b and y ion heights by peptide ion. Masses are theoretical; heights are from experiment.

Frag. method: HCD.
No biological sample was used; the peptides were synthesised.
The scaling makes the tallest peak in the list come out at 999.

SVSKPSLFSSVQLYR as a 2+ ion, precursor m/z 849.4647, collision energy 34
175.119	137	y1
187.108	165	b2
274.140	51	b3
338.182	32	y2
402.235	6	b4
451.266	30	y3
499.287	13	b5
579.325	30	y4
648.851	35	y11++
699.404	6	b7
712.898	37	y12++
756.414	7	y13++
765.425	49	y6
852.457	135	y7
999.526	162	y8
1112.610	76	y9
1199.642	105	y10
1296.695	999	y11
1424.790	11	y12
1511.822	30	y13

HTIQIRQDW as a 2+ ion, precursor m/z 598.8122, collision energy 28
205.097	59	y1
239.114	949	b2
320.124	42	y2
352.198	106	b3
375.224	15	b6++
423.217	9	y6++
439.254	70	b7++
448.183	22	y3
479.759	10	y7++
480.257	97	b4
496.767	820	b8++
593.341	77	b5
604.284	180	y4
717.368	170	y5
749.442	39	b6
845.426	387	y6
877.500	15	b7
958.510	999	y7
992.527	16	b8
1059.558	803	y8

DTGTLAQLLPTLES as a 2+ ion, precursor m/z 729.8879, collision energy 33
106.050	139	y1
217.082	999	b2
235.092	188	y2
274.103	23	b3
348.177	106	y3
375.151	164	b4
449.224	27	y4
488.235	111	b5
546.277	870	y5
559.272	169	b6
659.361	179	y6
687.331	144	b7
800.415	413	b8
913.499	330	b9
1111.599	56	b11

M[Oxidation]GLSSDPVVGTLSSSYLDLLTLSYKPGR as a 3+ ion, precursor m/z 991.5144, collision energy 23
175.119	56	y1
205.064	205	b2
318.148	685	b3
329.193	133	y3
405.180	180	b4
457.288	38	y4
461.261	20	y8++
492.212	76	b5
607.239	599	b6
620.352	34	y5
707.383	71	y6
803.360	83	b8
813.448	36	y14++
820.468	33	y7
856.965	36	y15++
900.481	81	y16++
902.429	228	b9
921.515	56	y8
957.023	59	y17++
1007.546	100	y18++
1034.599	129	y9
1036.057	585	y19++
1085.591	273	y20++
1135.126	38	y21++
1183.652	999	y22++
1241.165	178	y23++
1284.681	281	y24++
1328.197	546	y25++

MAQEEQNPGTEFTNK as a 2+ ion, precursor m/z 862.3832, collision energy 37
147.113	144	y1
203.085	107	b2
261.156	199	y2
331.143	250	b3
362.203	221	y3
460.186	98	b4
504.243	90	y9++
509.272	242	y4
638.314	111	y5
796.384	102	y7
893.436	999	y8
1007.479	112	y9

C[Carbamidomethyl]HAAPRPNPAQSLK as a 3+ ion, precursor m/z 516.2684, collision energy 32
147.113	245	y1
260.197	59	y2
298.097	455	b2
322.192	13	y6++
347.166	25	b6++
347.229	47	y3
369.134	131	b3
427.740	10	y8++
440.171	87	b4
452.714	67	b8++
475.287	9	y4
501.240	13	b9++
536.759	143	b10++
554.317	182	y10++
589.836	291	y11++
600.788	166	b11++
625.354	999	y12++
643.377	49	y6
644.304	168	b12++
693.884	62	y13++
700.846	22	b13++
854.473	40	y8
1072.510	17	b10

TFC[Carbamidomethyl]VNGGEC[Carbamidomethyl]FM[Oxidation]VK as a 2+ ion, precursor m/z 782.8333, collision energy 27
147.113	133	y1
246.181	81	y2
249.123	271	b2
393.217	113	y3
409.154	478	b3
508.222	86	b4
529.226	32	y9++
540.285	82	y4
578.760	12	y10++
658.775	277	y11++
679.287	31	b6
700.316	162	y5
732.309	37	y12++
829.358	68	y6
886.380	194	y7
943.401	537	y8
1057.444	999	y9
1156.513	404	y10
1316.543	265	y11

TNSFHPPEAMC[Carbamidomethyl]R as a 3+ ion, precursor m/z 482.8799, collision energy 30
175.119	147	y1
216.098	125	b2
335.150	60	y2
382.165	108	y6++
430.691	491	y7++
466.190	82	y3
499.221	195	y8++
537.227	143	y4
572.755	34	y9++
616.271	222	y10++
666.270	55	y5
673.292	95	y11++
763.323	209	y6
781.363	33	b7
860.375	999	y7
997.434	53	y8

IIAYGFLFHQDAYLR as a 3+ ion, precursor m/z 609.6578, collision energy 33
175.119	245	y1
227.175	693	b2
288.203	57	y2
298.213	170	b3
451.266	79	y3
451.728	344	y7++
522.303	340	y4
525.262	211	y8++
581.804	200	y9++
637.330	237	y5
655.338	165	y10++
665.366	16	b6
683.849	532	y11++
765.380	980	y12++
765.389	980	y6
800.899	999	y13++
857.441	132	y14++
902.448	745	y7
1049.516	584	y8
1162.600	225	y9
1309.669	37	y10
1366.690	113	y11
1529.754	8	y12

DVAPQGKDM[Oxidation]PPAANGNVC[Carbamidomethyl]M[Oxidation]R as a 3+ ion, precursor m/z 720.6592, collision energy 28
175.119	28	y1
215.103	999	b2
286.140	335	b3
322.154	28	y2
376.663	20	y6++
383.193	11	b4
433.684	32	y7++
469.203	21	y8++
479.719	94	b9++
482.185	163	y3
511.251	22	b5
528.245	46	b10++
553.247	57	y10++
568.273	12	b6
576.771	27	b11++
581.253	83	y4
601.774	682	y11++
612.290	62	b12++
647.808	51	b13++
675.292	41	y12++
695.296	80	y5
733.341	20	b15++
752.318	225	y6
796.853	13	y14++
811.394	52	b8
825.363	142	y15++
839.896	14	b17++
866.361	296	y7
889.393	67	y16++
937.398	243	y8
937.919	708	y17++
958.430	307	b9
973.438	146	y18++
1008.435	70	y9
1105.488	128	y10
1202.541	79	y11
1294.610	16	b13
1349.576	16	y12
1464.603	10	y13

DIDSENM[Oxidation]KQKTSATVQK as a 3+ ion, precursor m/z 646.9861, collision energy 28
147.113	76	y1
229.118	226	b2
275.171	62	y2
344.145	113	b3
374.240	18	y3
431.177	24	b4
431.753	32	y8++
475.287	8	y4
495.783	14	y9++
539.229	9	b9++
546.325	16	y5
559.830	24	y10++
560.220	9	b5
603.277	19	b10++
633.348	85	y11++
633.357	85	y6
653.801	32	b11++
690.369	105	y12++
732.835	11	b13++
734.404	110	y7
754.891	95	y13++
783.359	48	b14++
798.406	305	y14++
832.893	32	b15++
855.920	999	y15++
862.499	26	y8
896.923	45	b16++
1077.452	22	b9

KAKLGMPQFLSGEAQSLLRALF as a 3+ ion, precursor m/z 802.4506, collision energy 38
166.086	618	y1
200.139	200	b2
279.170	171	y2
328.234	61	b3
363.720	124	b7++
427.749	142	b8++
441.318	62	b4
501.284	264	b9++
506.309	390	y4
619.393	396	y5
629.380	589	b6
732.477	339	y6
776.430	133	y14++
819.509	999	y7
854.492	217	b8
947.567	364	y8
1001.560	212	b9
1018.604	622	y9
1147.647	155	y10
1204.668	348	y11
1291.700	559	y12